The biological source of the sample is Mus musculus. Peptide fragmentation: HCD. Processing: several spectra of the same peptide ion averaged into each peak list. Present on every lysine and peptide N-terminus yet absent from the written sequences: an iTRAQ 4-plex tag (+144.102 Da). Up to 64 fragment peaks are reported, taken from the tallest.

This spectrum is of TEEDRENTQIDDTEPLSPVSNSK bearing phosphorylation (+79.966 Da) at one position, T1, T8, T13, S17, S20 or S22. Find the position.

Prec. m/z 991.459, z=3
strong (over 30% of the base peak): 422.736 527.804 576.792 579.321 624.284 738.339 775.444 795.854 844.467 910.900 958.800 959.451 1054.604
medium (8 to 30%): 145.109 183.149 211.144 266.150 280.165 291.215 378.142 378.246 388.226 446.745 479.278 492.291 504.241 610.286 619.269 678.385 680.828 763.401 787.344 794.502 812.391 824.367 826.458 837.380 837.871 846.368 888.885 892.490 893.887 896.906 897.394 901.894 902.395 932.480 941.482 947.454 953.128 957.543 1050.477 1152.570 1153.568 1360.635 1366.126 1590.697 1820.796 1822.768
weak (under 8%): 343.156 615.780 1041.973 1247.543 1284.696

The modification is placed on S17, which gives TEEDRENTQIDDTEPLS(+79.97)PVSNSK. The ions y6++ at 388.226, y4 at 579.321 and y6 at 775.444 fit S17 and not S20. y9++ at 576.792, b14++ at 910.900 and b14 at 1820.796 will fit S17 but will not fit T13. For y3 at 492.291, y4 at 579.321 and y6 at 775.444, S17 gives a match and placement on S22 gives none.

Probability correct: 99%
Assignments:
  775.444 y6
  795.854 b12++
  1054.604 y9-H3PO4
  579.321 y4
  910.900 b14++
  738.339 b11++
  576.792 y9++
  422.736 y7-H3PO4++
  527.804 y9-H3PO4++
  624.284 b9++
  844.467 y7-H3PO4
  958.800 p-H3PO4+++
  902.395 b14-NH3++
  1820.796 b14
  680.828 b10++
  492.291 y3
  901.894 b14-H2O++
  837.871 b13-NH3++
  619.269 b4
  378.246 y2
  837.380 b13-H2O++
  846.368 b13++
  291.215 y1
  957.543 y8-H3PO4
  378.142 internal PLS(+79.97)
  145.109 cleaved tag
  388.226 y6++
  1153.568 y9 iso1
  1152.570 y9
  1050.477 b17-H3PO4++
  1360.635 b10
  183.149 internal PL-CO
  678.385 y5
  504.241 b3
  479.278 y8-H3PO4++
  211.144 internal PL
  1590.697 b12
  787.344 b12-NH3++
  1247.543 b9
  1284.696 y11-H3PO4
  615.780 b9-NH3++